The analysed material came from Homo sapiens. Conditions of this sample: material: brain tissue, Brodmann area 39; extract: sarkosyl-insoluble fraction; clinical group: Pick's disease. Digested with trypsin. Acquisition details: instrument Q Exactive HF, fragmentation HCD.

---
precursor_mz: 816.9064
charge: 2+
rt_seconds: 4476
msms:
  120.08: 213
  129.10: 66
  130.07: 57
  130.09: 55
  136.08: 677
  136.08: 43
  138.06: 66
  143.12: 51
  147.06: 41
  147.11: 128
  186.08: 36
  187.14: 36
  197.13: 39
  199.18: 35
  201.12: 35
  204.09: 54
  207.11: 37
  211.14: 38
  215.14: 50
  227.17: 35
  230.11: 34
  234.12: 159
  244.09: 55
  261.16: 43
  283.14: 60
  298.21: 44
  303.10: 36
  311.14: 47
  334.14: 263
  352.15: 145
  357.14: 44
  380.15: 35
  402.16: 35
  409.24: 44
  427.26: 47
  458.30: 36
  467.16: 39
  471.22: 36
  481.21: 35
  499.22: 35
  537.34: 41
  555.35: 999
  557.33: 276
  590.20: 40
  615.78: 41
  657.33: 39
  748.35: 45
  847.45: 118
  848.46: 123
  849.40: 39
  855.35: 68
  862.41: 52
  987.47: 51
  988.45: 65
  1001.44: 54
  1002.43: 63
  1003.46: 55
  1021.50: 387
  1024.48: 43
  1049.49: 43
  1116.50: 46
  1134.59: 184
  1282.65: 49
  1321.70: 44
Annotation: y(5) 555.35 | immonium Y 136.08 | y(8) 1021.50 | b(3)-H2O 334.14 | immonium F 120.08 | y(9) 1134.59 | b(3) 352.15 | y(1) 147.11 | y(7) M+1 848.46 | y(7) 847.45 | y(1)-H2O 129.10 | YF-CO internal 283.14 | y(1)-NH3 130.09 | TI internal 215.14 | YF internal 311.14 | PPTI internal 409.24 | FL internal 261.16 | y(5)-H2O 537.34 | C(+71.04)YE internal 467.16 | TI-H2O internal 197.13 | TI-CO internal 187.14 | a(4) 471.22 | y(4) 458.30 | b(4) 499.22 | b(4)-H2O 481.21
Leading candidate: TSYFLC(+71.04)YEPPTIK
Estimated confidence: high
Mods: propionamide on C6; Elemental formula: C77H113N15O22S; Calculated monoisotopic mass: 1631.7905 Da; Backbone bonds with an ion: 7 of 12; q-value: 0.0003; Protein match: Glucose 1,6-bisphosphate synthase (PGM2L1, Q6PCE3); Protein positions: 489-501; Species: Homo sapiens; Neutral mass: 1631.798 Da; Order taken from the database: T1-Y3, Y7-E8, P10-I12